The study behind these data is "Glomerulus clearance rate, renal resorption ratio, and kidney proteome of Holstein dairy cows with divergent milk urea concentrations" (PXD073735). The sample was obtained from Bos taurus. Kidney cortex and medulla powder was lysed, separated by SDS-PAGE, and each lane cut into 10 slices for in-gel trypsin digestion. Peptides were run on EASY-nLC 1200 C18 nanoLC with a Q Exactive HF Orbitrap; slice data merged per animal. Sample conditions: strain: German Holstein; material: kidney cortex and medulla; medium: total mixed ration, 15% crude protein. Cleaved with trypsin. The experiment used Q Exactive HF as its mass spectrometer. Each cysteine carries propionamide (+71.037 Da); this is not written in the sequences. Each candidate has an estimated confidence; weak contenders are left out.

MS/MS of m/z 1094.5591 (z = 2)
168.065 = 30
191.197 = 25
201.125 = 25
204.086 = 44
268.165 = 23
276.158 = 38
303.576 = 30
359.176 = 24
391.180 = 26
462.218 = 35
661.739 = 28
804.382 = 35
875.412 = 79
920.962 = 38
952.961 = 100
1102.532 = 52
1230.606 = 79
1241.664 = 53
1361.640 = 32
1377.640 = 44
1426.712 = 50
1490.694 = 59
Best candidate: LGIPMSVLM[+15.9949]GANIANEVADEK (prob. 45%) / LGIPM[+15.9949]SVLMGANIANEVADEK (prob. 45%)
Protein: Glycerol-3-phosphate dehydrogenase [NAD(+)], cytoplasmic (GPD1, Q5EA88)
Organism: Bos taurus
Interpreted peaks, taking the likeliest candidate:
int. GIP 268.165
y2 276.158
y3 391.180
y4 462.218
y7 804.382
y8 875.412
y18-CH4SO++ 920.962
y18++ 952.961
y10 1102.532
y12 1230.606
y13 1377.640
y14-CH4SO 1426.712
y14 1490.694